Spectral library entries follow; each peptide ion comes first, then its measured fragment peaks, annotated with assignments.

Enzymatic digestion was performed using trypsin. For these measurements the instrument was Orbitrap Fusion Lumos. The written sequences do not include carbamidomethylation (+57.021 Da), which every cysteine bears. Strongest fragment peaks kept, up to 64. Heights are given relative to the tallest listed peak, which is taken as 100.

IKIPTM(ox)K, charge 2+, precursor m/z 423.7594
100.428	2	?
108.480	2	?
110.071	3	?
120.080	12	?
126.895	2	?
129.102	100	y1-H2O
130.086	2	y1-NH3
131.054	3	?
135.337	2	?
136.075	10	?
147.113	5	y1
165.102	4	?
175.119	6	?
183.513	2	?
187.981	3	?
193.096	7	?
197.165	5	?
201.121	3	?
208.037	3	?
230.150	6	y2-CH4SO
242.185	18	b2
259.108	3	?
270.180	20	?
276.135	5	y2-H2O
294.148	10	y2
331.198	3	y3-CH4SO
337.261	3	b3-H2O
355.269	15	b3
367.217	6	y6^2+
374.077	3	?
400.231	4	?
405.181	5	?
410.243	4	?
428.250	36	y4-CH4SO
474.238	9	y4-H2O
492.248	50	y4
499.296	4	?
541.335	18	y5-CH4SO
587.313	4	y5-H2O
605.331	27	y5
630.273	3	?
733.425	6	y6
Reliability: very high, 99%